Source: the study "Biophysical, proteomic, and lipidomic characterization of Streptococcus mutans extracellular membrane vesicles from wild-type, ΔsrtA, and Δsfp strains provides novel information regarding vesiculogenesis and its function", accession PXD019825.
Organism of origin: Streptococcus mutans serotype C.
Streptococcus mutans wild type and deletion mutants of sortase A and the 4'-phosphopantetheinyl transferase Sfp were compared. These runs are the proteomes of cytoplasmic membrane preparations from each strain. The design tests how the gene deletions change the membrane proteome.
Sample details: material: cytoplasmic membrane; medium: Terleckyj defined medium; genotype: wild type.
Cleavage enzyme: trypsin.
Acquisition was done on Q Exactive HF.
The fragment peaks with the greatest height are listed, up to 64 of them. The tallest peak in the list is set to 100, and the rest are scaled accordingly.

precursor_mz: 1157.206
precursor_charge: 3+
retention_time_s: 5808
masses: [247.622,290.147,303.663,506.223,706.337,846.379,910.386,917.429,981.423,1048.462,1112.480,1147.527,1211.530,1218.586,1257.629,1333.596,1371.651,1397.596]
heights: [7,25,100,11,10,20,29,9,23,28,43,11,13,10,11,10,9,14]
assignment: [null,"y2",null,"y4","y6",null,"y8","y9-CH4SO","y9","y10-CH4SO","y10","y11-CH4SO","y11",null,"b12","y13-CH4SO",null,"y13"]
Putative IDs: {"IKTENPGFDAALNTVQSSQADAVMAGM(ox)SITDDR": 0.90}
Calculated mass: 3468.6137 Da
Bonds covered: 9 of 32